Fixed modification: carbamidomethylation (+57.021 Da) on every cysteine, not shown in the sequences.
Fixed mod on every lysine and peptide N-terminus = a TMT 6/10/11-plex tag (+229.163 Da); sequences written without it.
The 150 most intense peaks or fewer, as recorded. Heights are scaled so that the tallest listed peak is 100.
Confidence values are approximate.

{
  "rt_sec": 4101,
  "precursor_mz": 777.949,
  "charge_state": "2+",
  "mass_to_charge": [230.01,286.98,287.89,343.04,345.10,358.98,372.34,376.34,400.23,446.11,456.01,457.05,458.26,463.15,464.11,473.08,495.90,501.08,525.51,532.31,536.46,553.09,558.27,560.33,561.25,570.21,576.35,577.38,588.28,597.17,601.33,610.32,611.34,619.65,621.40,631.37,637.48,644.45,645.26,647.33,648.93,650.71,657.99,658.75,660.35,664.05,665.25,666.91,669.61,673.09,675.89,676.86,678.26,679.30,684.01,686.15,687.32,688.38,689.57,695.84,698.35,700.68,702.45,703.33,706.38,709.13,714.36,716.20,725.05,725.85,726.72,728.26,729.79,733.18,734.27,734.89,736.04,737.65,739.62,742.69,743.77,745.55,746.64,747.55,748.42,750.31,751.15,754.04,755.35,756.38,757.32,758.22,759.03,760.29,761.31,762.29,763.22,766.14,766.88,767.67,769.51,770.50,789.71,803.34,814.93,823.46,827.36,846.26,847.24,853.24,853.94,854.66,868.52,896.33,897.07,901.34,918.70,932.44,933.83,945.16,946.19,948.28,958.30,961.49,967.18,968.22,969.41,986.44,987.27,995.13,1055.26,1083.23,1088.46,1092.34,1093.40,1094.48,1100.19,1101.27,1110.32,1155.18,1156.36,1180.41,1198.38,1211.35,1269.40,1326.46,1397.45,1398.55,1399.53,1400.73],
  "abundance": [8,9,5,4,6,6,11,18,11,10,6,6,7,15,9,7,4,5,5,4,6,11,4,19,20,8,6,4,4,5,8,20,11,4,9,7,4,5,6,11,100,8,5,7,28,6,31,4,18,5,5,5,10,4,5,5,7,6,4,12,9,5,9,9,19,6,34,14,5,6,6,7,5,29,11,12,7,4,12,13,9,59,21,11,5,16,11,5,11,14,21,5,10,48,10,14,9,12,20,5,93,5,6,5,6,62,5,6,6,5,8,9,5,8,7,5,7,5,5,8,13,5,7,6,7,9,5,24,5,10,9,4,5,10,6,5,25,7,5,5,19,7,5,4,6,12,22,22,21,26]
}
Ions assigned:
y1+: 376.34
y2+: 463.15
y3+: 610.32
b2+: 400.23
b4+: 588.28
b5+: 702.45
a2+: 372.34
a4+: 560.33
Proposed sequence: GITSNSGVFSK
Match probability: 90%
Intensity explained: 6%
Bond coverage: 6 of 10
Protein's organism: Mus musculus
Residues the ladder does not order: G1-I2, T3-S4, S6-V8

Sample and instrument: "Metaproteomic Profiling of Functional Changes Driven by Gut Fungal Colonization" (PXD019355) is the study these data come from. Sample source (organism): Mus musculus. Peptides were produced with trypsin as the protease. Fragmentation: CID; instrument: Orbitrap Fusion Lumos. Low-resolution MS/MS; allow 0.5 m/z on fragment masses.